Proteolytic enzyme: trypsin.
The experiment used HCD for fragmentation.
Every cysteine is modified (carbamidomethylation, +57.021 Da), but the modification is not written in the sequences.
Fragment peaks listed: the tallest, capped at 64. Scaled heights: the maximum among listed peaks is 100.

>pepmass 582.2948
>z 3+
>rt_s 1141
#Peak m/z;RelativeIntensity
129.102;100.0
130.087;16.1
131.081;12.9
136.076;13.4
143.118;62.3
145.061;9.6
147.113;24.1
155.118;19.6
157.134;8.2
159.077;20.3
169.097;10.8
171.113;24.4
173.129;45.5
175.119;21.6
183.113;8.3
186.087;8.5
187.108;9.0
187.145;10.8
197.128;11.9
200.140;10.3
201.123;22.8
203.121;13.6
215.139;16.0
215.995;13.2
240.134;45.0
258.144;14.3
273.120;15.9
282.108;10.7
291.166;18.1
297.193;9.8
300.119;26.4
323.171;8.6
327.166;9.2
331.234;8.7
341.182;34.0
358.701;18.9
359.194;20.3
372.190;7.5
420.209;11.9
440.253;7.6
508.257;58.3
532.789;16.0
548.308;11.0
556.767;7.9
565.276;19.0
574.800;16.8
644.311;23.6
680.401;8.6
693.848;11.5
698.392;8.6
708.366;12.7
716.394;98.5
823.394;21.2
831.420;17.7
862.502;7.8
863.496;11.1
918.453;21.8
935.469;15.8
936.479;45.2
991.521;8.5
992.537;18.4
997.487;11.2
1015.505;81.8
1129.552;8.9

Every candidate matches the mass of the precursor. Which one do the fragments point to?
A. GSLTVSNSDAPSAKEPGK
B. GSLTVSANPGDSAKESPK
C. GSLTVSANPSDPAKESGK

GSLTVSANPSDPAKESGK, candidate C. The b and y ion matches total 8 for A, 11 for B and 17 for C.

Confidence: 0.99
Explained peaks: 129.102 (y1-H2O) | 130.087 (y1-NH3) | 131.081 (internal-SA-CO) | 145.061 (b2) | 147.113 (y1) | 159.077 (internal-SA) | 169.097 (internal-PA) | 173.129 (internal-SL-CO) | 183.113 (internal-SL-H2O) | 186.087 (internal-AN) | 187.108 (y2-NH3) | 187.145 (internal-LT-CO) | 197.128 (internal-LT-H2O) | 200.140 (internal-AK) | 201.123 (internal-SL) | 215.139 (internal-LT) | 240.134 (b3-H2O) | 258.144 (b3) | 273.120 (internal-SAN) | 282.108 (internal-PSD-H2O) | 291.166 (y3) | 297.193 (internal-PAK) | 300.119 (internal-PSD) | 341.182 (b4-H2O) | 358.701 (y7 2+) | 359.194 (b4) | 372.190 (internal-VSAN) | 420.209 (y4) | 440.253 (b5-H2O) | 508.257 (y10 2+) | 548.308 (y5) | 556.767 (y11-NH3 2+) | 565.276 (y11 2+) | 644.311 (y13 2+) | 693.848 (y14 2+) | 716.394 (y7) | 831.420 (y8) | 918.453 (y9) | 997.487 (y10-H2O) | 1015.505 (y10) | 1129.552 (y11)